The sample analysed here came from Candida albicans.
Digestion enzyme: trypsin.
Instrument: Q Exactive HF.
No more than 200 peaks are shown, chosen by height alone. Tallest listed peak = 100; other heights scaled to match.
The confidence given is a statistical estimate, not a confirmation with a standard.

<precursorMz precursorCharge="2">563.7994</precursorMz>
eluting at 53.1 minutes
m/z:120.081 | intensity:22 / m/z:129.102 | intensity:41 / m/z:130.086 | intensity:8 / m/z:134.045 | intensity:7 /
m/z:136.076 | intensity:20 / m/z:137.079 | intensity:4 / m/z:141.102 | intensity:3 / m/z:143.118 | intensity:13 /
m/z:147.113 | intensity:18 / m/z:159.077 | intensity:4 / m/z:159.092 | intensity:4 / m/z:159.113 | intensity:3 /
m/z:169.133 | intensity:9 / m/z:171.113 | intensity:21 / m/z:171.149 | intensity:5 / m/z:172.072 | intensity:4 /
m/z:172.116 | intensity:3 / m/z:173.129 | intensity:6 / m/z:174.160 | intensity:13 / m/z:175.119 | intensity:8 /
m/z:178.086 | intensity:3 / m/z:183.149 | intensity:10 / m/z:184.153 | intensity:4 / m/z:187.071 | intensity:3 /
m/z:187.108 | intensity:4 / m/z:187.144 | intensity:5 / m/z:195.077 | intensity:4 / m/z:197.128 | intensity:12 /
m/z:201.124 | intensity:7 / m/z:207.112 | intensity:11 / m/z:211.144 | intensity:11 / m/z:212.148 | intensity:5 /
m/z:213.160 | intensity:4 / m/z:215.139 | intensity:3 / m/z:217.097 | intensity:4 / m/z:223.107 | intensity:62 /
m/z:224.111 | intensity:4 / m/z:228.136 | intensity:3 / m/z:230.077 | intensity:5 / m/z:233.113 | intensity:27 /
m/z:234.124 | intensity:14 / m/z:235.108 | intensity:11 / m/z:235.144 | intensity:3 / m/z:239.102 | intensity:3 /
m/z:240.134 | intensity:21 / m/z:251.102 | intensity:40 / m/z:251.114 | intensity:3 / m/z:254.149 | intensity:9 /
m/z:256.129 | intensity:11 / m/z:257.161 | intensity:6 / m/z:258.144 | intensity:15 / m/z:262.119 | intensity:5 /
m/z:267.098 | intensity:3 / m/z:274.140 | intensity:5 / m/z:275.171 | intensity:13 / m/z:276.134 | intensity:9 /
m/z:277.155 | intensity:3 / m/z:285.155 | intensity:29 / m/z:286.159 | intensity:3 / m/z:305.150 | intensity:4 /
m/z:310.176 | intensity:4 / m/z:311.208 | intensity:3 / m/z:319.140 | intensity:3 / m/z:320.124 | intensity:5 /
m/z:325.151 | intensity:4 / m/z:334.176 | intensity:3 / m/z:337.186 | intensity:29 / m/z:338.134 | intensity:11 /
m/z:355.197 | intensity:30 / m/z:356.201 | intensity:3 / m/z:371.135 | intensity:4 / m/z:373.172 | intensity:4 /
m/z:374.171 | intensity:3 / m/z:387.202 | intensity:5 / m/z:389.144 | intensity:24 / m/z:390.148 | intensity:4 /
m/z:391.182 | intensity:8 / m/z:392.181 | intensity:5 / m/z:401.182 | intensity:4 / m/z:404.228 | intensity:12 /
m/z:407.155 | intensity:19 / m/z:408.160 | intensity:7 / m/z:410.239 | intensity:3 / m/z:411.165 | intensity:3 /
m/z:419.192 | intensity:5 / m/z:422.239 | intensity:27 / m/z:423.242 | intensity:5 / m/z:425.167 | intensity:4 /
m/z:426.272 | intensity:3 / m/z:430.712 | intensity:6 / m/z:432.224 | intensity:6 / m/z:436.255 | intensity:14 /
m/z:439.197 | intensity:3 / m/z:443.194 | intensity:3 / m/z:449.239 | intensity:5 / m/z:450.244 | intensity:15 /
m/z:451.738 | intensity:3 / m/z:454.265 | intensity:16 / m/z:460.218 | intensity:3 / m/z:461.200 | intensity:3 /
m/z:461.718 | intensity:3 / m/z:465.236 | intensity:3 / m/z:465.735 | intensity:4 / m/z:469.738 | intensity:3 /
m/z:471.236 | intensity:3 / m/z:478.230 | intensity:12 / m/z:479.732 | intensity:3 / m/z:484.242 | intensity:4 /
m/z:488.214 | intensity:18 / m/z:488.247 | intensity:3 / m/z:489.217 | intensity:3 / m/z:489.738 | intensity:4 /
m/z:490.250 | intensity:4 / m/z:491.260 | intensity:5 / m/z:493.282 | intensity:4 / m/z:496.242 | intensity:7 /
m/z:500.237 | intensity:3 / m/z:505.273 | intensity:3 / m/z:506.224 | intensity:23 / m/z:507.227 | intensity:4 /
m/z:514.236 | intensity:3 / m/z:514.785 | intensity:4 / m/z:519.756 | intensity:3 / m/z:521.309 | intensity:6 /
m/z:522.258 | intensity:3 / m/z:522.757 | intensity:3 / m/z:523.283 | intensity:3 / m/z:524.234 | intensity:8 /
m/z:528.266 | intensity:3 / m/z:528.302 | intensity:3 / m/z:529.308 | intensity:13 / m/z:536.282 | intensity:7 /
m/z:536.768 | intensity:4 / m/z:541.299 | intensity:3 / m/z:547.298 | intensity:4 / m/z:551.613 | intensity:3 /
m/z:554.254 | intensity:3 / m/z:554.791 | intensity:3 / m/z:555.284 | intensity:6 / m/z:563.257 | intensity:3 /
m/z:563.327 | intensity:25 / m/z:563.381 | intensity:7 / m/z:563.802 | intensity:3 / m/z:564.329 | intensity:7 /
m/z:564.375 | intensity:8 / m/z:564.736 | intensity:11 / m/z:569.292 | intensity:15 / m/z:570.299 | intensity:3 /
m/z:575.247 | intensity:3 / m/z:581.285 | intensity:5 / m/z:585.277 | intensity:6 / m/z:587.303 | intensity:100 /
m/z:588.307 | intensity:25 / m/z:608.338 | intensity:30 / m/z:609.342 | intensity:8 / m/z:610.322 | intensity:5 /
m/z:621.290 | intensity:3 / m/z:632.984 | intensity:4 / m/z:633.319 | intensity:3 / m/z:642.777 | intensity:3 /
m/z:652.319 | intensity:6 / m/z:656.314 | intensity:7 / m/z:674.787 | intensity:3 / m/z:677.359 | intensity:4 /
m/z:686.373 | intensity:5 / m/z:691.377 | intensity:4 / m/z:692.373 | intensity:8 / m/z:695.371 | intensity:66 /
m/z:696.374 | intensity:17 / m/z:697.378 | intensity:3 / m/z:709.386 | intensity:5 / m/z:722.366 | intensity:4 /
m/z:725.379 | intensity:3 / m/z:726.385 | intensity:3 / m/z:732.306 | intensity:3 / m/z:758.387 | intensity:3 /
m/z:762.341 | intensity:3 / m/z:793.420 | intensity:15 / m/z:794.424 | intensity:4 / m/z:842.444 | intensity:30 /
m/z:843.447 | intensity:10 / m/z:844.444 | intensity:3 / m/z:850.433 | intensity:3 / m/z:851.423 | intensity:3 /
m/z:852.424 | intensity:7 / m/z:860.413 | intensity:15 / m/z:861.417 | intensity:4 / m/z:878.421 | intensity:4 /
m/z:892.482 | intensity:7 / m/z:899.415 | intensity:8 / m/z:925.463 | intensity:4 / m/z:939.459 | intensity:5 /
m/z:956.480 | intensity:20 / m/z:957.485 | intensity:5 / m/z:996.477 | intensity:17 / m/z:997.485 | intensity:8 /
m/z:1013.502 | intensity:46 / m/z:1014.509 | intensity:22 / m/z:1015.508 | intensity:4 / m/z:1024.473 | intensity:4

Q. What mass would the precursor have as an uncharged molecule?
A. 1125.584 Da, calculated as (m/z − 1.00728) × 2.

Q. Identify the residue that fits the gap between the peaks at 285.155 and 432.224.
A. The spacing comes out at 147.069. That corresponds to phenylalanine (F), residue mass 147.068.

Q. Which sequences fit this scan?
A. LGNFSSVFQK (confidence 0.99)

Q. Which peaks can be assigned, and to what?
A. 120.081 = Imm-F, 129.102 = y1-H2O, 130.086 = y1-NH3, 143.118 = a2, 147.113 = y1, 171.113 = b2, 172.116 = b2 iso1, 256.129 = int. SSV-H2O, 257.161 = a3, 258.144 = y2-NH3, 274.140 = int. SSV, 275.171 = y2, 285.155 = b3, 286.159 = b3 iso1, 319.140 = int. GNF, 334.176 = int. SVF, 404.228 = y3-H2O, 422.239 = y3, 423.242 = y3 iso1, 432.224 = b4, 469.738 = y8-H2O^2, 521.309 = y4, 554.791 = precursor-H2O^2, 555.284 = precursor-NH3^2, 563.802 = precursor^2, 608.338 = y5, 609.342 = y5 iso1, 677.359 = y6-H2O, 695.371 = y6, 696.374 = y6 iso1, 697.378 = y6 iso2, 842.444 = y7, 843.447 = y7 iso1, 844.444 = y7 iso2, 852.424 = b8, 939.459 = y8-NH3, 956.480 = y8, 957.485 = y8 iso1, 996.477 = y9-NH3, 997.485 = y9-NH3 iso1, 1013.502 = y9, 1014.509 = y9 iso1, 1015.508 = y9 iso2

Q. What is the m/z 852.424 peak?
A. Assignment for m/z 852.424: b8, i.e. the first 8 residues (LGNFSSVF), charge 1+.